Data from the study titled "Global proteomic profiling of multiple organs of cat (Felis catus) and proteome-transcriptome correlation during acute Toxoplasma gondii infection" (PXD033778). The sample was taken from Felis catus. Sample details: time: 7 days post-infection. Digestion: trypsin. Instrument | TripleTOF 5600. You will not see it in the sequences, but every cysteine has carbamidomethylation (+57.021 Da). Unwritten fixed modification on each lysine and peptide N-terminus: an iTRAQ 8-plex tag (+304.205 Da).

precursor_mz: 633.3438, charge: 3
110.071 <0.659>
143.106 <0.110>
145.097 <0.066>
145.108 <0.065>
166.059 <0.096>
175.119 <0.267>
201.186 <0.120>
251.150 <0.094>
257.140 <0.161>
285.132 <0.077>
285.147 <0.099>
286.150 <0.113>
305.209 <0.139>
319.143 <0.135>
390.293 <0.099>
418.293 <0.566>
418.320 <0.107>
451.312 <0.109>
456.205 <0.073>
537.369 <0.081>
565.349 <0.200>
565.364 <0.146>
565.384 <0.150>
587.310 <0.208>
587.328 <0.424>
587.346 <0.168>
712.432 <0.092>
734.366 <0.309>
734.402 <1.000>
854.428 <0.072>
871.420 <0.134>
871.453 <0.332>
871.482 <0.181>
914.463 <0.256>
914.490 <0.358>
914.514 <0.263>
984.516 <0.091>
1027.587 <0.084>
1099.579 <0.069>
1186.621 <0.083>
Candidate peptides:
1) IFFSDIHFGNIQR [high]
Modified residues: only the fixed ones
Elemental formula: C82[13C]7H132N23[15N]O22
Calculated monoisotopic mass: 1897.0153 Da
Precursor error: -3.0 ppm
Cleavages seen: 9 of 12
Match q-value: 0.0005
From protein: EGF-like domain-containing protein (LRP1, A0ABI7YCZ1)
Location: 2255-2267
Taxon: Felis catus
Precursor neutral mass: 1897.010 Da
Order not fixed by the main ion series: G9-Q12
Matched peaks:
m/z 110.071: Imm-H
m/z 175.119: y1
m/z 251.150: int(IH)
m/z 257.140: y4-NH3++
m/z 286.150: y2-NH3
m/z 319.143: int(FGN)
m/z 418.293: b1
m/z 537.369: a2
m/z 565.364: b2
m/z 587.328: y5
m/z 712.432: b3
m/z 734.402: y6
m/z 854.428: y7-NH3
m/z 871.453: y7
m/z 914.490: b5
m/z 1027.587: b6
m/z 1099.579: y9